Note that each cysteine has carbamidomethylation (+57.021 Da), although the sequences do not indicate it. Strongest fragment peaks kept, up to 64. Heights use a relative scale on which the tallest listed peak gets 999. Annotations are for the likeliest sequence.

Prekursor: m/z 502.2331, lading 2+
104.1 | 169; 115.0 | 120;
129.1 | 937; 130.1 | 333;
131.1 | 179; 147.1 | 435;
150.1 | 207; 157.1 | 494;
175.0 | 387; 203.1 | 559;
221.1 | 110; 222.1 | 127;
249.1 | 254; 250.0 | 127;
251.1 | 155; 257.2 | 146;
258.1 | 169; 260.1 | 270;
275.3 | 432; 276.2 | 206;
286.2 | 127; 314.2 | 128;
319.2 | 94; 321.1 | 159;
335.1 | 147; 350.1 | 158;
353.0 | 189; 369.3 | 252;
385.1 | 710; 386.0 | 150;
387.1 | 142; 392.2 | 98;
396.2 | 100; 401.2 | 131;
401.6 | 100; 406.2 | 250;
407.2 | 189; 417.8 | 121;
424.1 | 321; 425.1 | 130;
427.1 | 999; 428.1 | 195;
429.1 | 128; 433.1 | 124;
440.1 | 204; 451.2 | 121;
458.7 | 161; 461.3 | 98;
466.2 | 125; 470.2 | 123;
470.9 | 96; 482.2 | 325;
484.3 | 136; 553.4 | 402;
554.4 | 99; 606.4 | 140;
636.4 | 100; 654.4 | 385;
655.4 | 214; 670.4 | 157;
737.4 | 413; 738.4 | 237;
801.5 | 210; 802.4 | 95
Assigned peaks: 104.1 is imm M, 129.1 is y(1)-18, 147.1 is y(1), 175.0 is a(2), 203.1 is b(2), 257.2 is y(2)-18, 275.3 is y(2), 350.1 is b(3), 406.2 is y(3), 433.1 is b(4)-18, 451.2 is b(4), 458.7 is y(7)(2+), 553.4 is y(4), 554.4 is y(4) M+1, 636.4 is y(5)-18, 654.4 is y(5), 655.4 is y(5) M+1, 801.5 is y(6), 802.4 is y(6) M+1
Sequence: SDM[Oxidation]TFMKK (secure, 99%)
Mods: oxidation on M3
Molecular formula: C42H70N10O14S2
Theoretical neutral mass: 1002.4514 Da
Error: +0.2 ppm
Intensity explained: 36%
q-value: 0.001
Taxon: Chlamydomonas reinhardtii

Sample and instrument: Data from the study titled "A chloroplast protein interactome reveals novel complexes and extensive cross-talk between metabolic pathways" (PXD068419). The biological material was derived from Chlamydomonas reinhardtii. Cryo-ground cells, digitonin solubilization, anti-FLAG magnetic bead pull-down with 3xFLAG peptide elution, short SDS-PAGE, in-gel trypsin digestion; nanoLC C18 30-min gradient, Orbitrap Fusion Lumos DDA positive mode, HCD ion-trap MS2. Conditions of this sample: material: cells; genotype: expressing Venus-3xFLAG-tagged chloroplast protein; treatment: anti-FLAG affinity purification; medium: TP medium, air bubbling, 150 umol photons m-2 s-1 light; extract: FLAG pull-down eluate, in-gel tryptic digest. Peptides were generated by digestion with trypsin. Analysis was carried out on Orbitrap Fusion Lumos. Fragment masses are of low resolution, good to about 0.5 m/z.